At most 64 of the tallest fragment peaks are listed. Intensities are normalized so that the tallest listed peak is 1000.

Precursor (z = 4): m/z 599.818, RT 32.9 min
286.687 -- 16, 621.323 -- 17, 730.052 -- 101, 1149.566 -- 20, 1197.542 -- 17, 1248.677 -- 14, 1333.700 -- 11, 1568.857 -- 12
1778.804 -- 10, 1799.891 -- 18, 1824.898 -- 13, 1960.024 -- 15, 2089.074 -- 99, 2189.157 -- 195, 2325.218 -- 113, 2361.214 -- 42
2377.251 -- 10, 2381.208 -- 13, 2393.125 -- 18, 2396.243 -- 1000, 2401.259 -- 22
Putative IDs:
  AHVETLRQQLAPYSDDLRQR [high, 90%]
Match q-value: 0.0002; From protein: Apolipoprotein A-I (APOA1, P15497); Residues: 177-196; Protein's organism: Bos taurus; Observed mass: 2395.243 Da; Residues the ladder does not order: T5-Q9, L10-A11, P12-D16, L17-R20
Peaks accounted for:
286.687 -- 16 <y4++>, 621.323 -- 17 <?>, 730.052 -- 101 <y18+++>, 1149.566 -- 20 <y9>, 1197.542 -- 17 <?>, 1248.677 -- 14 <?>, 1333.700 -- 11 <y11>, 1568.857 -- 12 <?>
1778.804 -- 10 <?>, 1799.891 -- 18 <?>, 1824.898 -- 13 <b16>, 1960.024 -- 15 <y16>, 2089.074 -- 99 <y17>, 2189.157 -- 195 <?>, 2325.218 -- 113 <y19>, 2361.214 -- 42 <?>
2377.251 -- 10 <?>, 2381.208 -- 13 <?>, 2393.125 -- 18 <?>, 2396.243 -- 1000 <p>, 2401.259 -- 22 <?>

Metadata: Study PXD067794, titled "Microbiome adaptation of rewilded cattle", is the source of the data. Organism(s): Bos taurus. The study examines the gut microbiome of a herd of rewilded cattle foraging on forest plants, grasses and seaweeds, using metagenomics, metaproteomics and plant DNA sequencing. Faecal samples from one collection period were analysed by metaproteomics to see which forages are digested and how microbial functions look. Experimental condition: material: feces; setting: rewilded free-ranging herd, forest and coastal foraging; extract: microbial cell protein, in-gel tryptic digest. Enzymatic digestion was performed using trypsin. MS instrument: timsTOF Pro.